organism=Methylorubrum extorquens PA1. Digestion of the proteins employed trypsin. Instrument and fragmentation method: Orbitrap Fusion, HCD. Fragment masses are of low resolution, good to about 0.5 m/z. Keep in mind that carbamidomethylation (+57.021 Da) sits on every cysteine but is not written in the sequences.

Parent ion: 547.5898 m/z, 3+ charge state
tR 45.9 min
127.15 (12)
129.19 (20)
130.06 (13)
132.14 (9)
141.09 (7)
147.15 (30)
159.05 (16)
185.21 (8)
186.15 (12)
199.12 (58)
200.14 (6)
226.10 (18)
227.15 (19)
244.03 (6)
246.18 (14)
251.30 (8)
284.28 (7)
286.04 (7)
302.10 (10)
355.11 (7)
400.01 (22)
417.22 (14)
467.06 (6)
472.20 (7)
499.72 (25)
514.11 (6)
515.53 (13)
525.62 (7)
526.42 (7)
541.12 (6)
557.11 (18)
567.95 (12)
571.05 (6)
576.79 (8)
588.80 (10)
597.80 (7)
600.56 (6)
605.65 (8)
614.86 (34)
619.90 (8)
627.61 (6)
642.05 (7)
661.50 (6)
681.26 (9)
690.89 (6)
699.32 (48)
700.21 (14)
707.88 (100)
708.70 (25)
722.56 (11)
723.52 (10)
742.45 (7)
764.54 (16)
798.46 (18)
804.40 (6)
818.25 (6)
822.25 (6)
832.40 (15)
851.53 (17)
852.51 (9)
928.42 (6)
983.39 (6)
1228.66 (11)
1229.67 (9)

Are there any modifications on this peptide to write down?
Negative.

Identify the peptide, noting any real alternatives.
ILWDDAEHDENGVK
P(correct): 99%

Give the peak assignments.
- y1-H2O, 129.19
- y1, 147.15
- immonium W, 159.05
- a2, 199.12
- b2, 227.15
- y2, 246.18
- y7++, 400.01
- y4, 417.22
- y9++, 499.72
- y10++, 557.11
- y11++, 614.86
- y12++, 707.88
- y13++, 764.54
- y7, 798.46

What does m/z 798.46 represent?
Assignment for m/z 798.46: y7, i.e. the last 7 residues (HDENGVK), charge 1+.